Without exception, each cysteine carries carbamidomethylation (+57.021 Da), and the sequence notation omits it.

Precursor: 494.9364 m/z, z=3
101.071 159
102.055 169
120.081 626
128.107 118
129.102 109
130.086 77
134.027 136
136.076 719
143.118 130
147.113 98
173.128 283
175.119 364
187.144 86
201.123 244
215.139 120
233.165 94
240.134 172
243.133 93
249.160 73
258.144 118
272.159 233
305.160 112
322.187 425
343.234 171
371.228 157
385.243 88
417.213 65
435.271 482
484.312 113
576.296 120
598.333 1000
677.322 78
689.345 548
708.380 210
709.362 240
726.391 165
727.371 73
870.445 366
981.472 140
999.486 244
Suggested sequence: VTGLIEGSQYLFR (0.99)
Mods: none
Chemical formula: C68H107N17O20
Matched intensity: 78%
Protein: Titin isoform X1 (ttn.1, A0AC58GHJ4)
Protein's organism: Danio rerio
Precursor neutral mass: 1481.787 Da
Residues the ladder does not order: V1-T2, G7-S8
Labelled peaks:
101.071 159 (imm. Q)
102.055 169 (imm. E)
120.081 626 (imm. F)
128.107 118 (?)
129.102 109 (?)
130.086 77 (?)
134.027 136 (?)
136.076 719 (imm. Y)
143.118 130 (?)
147.113 98 (?)
173.128 283 (a2)
175.119 364 (y1)
187.144 86 (?)
201.123 244 (b2)
215.139 120 (internal IE-CO)
233.165 94 (?)
240.134 172 (b3-H2O)
243.133 93 (internal IE)
249.160 73 (?)
258.144 118 (b3)
272.159 233 (internal TGL)
305.160 112 (y2-NH3)
322.187 425 (y2)
343.234 171 (a4)
371.228 157 (b4)
385.243 88 (internal TGLI)
417.213 65 (?)
435.271 482 (y3)
484.312 113 (b5)
576.296 120 (?)
598.333 1000 (y4)
677.322 78 (?)
689.345 548 (?)
708.380 210 (?)
709.362 240 (y5-NH3)
726.391 165 (y5)
727.371 73 (?)
870.445 366 (y7)
981.472 140 (y8-H2O)
999.486 244 (y8)

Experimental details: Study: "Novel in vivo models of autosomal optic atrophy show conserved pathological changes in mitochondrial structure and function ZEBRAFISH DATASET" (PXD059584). The sample under study is from Danio rerio. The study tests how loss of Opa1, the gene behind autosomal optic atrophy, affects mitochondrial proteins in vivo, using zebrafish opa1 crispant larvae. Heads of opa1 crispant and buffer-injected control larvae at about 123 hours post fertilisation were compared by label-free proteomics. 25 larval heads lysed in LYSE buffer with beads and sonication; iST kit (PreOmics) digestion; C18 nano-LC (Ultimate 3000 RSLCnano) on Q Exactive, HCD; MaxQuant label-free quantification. Sample conditions: material: larval heads. Proteolysis: trypsin. The instrument in this experiment was Q Exactive. The peak lists were processed by MaxQuant, which moves fragments of known charge to their 1+ m/z.